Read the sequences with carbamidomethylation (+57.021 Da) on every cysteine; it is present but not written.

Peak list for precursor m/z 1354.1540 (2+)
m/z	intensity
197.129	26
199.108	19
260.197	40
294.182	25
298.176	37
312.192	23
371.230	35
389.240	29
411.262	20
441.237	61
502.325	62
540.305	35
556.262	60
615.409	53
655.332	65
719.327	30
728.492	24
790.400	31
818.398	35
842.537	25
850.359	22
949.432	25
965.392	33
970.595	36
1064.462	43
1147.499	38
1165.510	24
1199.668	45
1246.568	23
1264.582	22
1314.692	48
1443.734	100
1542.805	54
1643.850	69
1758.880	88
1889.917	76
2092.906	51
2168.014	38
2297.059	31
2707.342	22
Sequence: VPTLEDYMDTVEDNDQNLLLEIK (99%)
Mass error: -0.4 ppm
Protein: Glycerophosphoryl diester phosphodiesterase (ugpQ4, A0ABY3ZA53)
Protein positions: 130-152
Protein's organism: Streptomyces rimosus
Observed mass: 2706.293 Da
Residues the ladder does not order: V1-P2, N14-D15, I22-K23
Fragment annotation:
197.13 b2
199.11 int(PT)
260.20 y2
294.18 int(PTL-H2O)
298.18 b3
312.19 int(PTL)
371.23 y3-H2O
389.24 y3
411.26 b4
441.24 int(PTLE)
502.33 y4
540.31 b5
556.26 int(PTLED)
615.41 y5
655.33 b6
719.33 int(PTLEDY)
728.49 y6
790.40 a7
818.40 b7
842.54 y7
949.43 b8
970.60 y8
1064.46 b9
1147.50 b10-H2O
1165.51 b10
1199.67 y10
1246.57 b11-H2O
1264.58 b11
1314.69 y11
1443.73 y12
1542.81 y13
1643.85 y14
1758.88 y15
1889.92 y16
2092.91 b18
2168.01 y18
2297.06 y19

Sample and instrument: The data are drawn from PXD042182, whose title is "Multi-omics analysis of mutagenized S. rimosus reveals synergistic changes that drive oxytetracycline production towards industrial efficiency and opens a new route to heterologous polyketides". Species sampled: Streptomyces rimosus subsp. rimosus. Recorded for this sample: material: cells. Enzyme: trypsin. Instrument: Q Exactive HF. These are deconvoluted peaks, so an ion of higher charge, the precursor included, can appear at its 1+ m/z.